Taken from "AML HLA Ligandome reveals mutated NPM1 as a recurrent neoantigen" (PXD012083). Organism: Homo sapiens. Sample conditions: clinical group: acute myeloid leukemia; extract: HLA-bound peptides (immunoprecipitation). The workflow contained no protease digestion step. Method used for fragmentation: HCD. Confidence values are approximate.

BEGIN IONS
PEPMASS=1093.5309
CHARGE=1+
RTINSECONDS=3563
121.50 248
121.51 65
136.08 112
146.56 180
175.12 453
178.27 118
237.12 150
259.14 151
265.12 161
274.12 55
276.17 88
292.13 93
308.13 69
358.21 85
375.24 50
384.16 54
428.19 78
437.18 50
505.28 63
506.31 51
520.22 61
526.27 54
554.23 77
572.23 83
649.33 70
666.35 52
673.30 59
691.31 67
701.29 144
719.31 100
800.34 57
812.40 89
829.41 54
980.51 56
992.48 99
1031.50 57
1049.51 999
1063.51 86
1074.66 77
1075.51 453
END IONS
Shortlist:
- TYYGSFVTR (99%)
PTMs: none; Elemental formula: C51H72N12O15; Precursor error: -0.4 ppm; Intensity explained: 53%; Bond coverage: 7 of 8; From protein: Eukaryotic translation initiation factor 3 subunit H (EIF3H, O15372); Position in protein: 123-131; Neutral mass: 1092.524 Da; Stretches of unproven order: G4-S5
Assignments: 1075.51 p-H2O; 175.12 y1; 265.12 b2; 237.12 a2; 701.29 b6-H2O; 136.08 Imm-Y; 719.31 b6; 992.48 y8; 292.13 int GSF; 812.40 y7-NH3; 276.17 y2; 572.23 b5; 428.19 b3; 554.23 b5-H2O; 649.33 y6-NH3; 308.13 int YGS; 691.31 a6; 505.28 y4-NH3; 274.12 int GSF-H2O; 829.41 y7; 384.16 int YYG; 666.35 y6; 375.24 y3